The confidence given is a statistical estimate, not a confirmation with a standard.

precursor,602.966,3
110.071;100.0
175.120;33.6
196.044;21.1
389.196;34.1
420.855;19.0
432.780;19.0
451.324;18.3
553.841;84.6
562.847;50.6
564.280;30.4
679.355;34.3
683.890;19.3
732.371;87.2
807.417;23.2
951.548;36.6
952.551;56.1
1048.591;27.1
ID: (tmtpro)-SGTEQMHPAPYER, 90%
Modifications: a TMTpro tag on the N-terminus | Theoretical neutral mass: 1805.8691 Da | Intensity explained: 44% | Bonds covered: 5 of 12 | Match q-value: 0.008 | Source protein: RalBP1-associated Eps domain-containing protein 2 (Reps2, Q80XA6) | Residues whose order the peaks leave open: S1-E4, M6-H7, P8-A9, P10-E12
Fragment annotation:
- 110.071: H immonium
- 175.120: y1
- 564.280: y4
- 679.355: b4
- 732.371: y6
- 807.417: b5

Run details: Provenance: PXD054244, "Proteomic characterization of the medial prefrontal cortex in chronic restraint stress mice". The sample was sourced from Mus musculus. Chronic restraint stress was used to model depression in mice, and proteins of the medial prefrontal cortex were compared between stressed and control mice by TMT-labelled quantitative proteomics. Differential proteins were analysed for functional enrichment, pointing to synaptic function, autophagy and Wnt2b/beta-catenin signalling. Sample conditions: material: medial prefrontal cortex. Cleaved with trypsin. The mass spectrometer was Orbitrap Fusion Lumos.